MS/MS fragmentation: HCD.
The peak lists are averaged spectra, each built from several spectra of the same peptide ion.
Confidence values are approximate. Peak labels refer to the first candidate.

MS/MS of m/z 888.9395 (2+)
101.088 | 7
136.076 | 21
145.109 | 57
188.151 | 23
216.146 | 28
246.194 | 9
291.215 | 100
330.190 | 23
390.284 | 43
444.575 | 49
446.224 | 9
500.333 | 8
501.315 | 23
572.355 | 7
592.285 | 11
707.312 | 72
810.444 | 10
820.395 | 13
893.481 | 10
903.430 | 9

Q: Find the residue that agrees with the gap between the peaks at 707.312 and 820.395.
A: They sit 113.083 apart, and that matches leucine or isoleucine (L/I) (residue mass 113.084).

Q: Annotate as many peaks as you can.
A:
* 136.076 = imm Y
* 145.109 = intact tag
* 188.151 = a1
* 216.146 = b1
* 291.215 = y1
* 330.190 = b2
* 390.284 = y2
* 500.333 = y3-H2O
* 501.315 = y3-NH3
* 592.285 = b4
* 707.312 = b5
* 810.444 = y5
* 820.395 = b6
* 893.481 = y6-CH4SO
* 903.430 = b7-CH4SO

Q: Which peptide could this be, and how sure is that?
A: [iTRAQ4plex]-ANDFDLM[Oxidation]YEQVK[iTRAQ4plex] (0.99)

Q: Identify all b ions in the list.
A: b1, b2, b4, b5 and b6.

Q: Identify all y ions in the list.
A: y1, y2 and y5.

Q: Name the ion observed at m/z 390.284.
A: m/z 390.284 = y2; the last 2 residues (VK), charge 1+.

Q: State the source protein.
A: Phosphoribulokinase, chloroplastic (At1g32060, P25697), residues 124 to 135.